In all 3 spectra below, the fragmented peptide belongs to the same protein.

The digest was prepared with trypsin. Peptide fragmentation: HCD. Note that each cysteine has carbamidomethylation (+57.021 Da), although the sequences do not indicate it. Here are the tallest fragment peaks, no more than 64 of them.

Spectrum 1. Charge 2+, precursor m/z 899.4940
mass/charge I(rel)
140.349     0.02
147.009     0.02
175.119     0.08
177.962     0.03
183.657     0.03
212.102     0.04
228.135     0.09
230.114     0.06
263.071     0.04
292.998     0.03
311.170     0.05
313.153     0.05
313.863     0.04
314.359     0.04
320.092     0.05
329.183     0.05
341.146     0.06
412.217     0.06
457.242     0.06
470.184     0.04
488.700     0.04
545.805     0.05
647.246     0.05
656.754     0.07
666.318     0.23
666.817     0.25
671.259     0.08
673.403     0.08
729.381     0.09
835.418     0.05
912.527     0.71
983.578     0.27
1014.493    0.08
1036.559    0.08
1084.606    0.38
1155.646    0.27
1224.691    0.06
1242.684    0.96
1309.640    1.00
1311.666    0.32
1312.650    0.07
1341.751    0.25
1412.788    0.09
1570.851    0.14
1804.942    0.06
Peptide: VQGTAVSATAPTAAGQVLR (prob. 95%); else VQTGAVSATAPTAAGQVLR (prob. 5%)
Two adjacent residues could be the other way round.
Peak annotations (first sequence):
y1	175.119
internal-GTA-H2O	212.102
b2	228.135
internal-GTA	230.114
internal-GTAV	329.183
b5	457.242
y9	912.527
y11	1084.606
y12	1155.646
y13	1242.684
y14	1341.751
y15	1412.788
y17	1570.851

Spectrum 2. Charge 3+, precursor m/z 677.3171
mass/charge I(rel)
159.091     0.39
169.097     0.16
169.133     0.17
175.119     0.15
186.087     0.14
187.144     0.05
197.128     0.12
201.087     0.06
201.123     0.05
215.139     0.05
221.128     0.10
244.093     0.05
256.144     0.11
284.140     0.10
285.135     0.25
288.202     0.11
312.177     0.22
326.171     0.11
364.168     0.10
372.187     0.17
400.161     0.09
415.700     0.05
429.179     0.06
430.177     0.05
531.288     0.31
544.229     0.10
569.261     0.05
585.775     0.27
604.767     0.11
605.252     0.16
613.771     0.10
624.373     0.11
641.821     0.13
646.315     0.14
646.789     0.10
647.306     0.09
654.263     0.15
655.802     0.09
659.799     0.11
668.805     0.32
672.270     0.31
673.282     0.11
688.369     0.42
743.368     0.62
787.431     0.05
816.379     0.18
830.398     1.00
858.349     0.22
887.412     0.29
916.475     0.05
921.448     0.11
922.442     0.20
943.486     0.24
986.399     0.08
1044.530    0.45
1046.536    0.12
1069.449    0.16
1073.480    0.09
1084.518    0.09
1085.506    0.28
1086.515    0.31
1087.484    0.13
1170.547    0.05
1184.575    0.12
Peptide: FHDGSQWQTISPDNEIR (prob. 99%)
Peak annotations:
imm W	159.091
y1	175.119
internal-TI-CO	187.144
internal-TI-H2O	197.128
internal-IS	201.123
internal-TI	215.139
internal-NE	244.093
b2	285.135
y2	288.202
y6++	372.187
b3	400.161
y7++	415.700
y4	531.288
b9++	544.229
y5	646.315
b6-H2O	654.263
b6	672.270
y6	743.368
y7	830.398
b7	858.349
y8	943.486
y9	1044.530
b9-H2O	1069.449

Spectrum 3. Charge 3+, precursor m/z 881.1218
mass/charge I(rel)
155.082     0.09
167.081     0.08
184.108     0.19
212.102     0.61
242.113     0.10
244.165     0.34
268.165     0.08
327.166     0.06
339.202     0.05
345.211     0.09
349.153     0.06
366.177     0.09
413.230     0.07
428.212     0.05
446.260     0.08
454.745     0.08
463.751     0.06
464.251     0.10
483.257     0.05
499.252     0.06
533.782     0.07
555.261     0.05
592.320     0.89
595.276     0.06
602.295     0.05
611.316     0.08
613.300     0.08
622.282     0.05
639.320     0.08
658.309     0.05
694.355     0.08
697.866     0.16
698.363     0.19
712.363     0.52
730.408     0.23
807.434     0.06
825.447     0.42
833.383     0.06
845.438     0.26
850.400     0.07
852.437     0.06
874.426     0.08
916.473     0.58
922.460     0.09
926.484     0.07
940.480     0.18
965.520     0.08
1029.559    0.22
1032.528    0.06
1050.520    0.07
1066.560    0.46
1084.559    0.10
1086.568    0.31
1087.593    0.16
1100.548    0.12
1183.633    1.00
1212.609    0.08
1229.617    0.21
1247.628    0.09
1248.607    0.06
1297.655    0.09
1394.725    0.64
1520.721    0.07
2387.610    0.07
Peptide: TPTGAAGGVLTGTYPNPGLADNAVTTPK (prob. 95%)
Peak annotations:
internal-PG	155.082
internal-PN-CO	184.108
internal-PN	212.102
y2	244.165
internal-PGL	268.165
internal-PTGA	327.166
internal-PGLA	339.202
y3	345.211
internal-PNPG	366.177
b5	428.212
y4	446.260
b6	499.252
y12++	592.320
b8-H2O	595.276
b8	613.300
b9-H2O	694.355
y14++	697.866
y14++ isotope	698.363
b9	712.363
y7	730.408
b10-H2O	807.434
b10	825.447
y8	845.438
y9	916.473
b11	926.484
y10	1029.559
b13-H2O	1066.560
b13	1084.559
y11	1086.568
y12	1183.633
b14-H2O	1229.617
b14	1247.628
y14	1394.725

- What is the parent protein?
  Cell wall surface anchor family protein (Bd2582, Q6MK32, Bdellovibrio bacteriovorus).

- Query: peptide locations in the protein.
  FHDGSQWQTISPDNEIR (128-144), TPTGAAGGVLTGTYPNPGLADNAVTTPK (254-281), VQGTAVSATAPTAAGQVLR (850-868).

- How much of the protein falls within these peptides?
  5% coverage, from 64 of 1416 residues.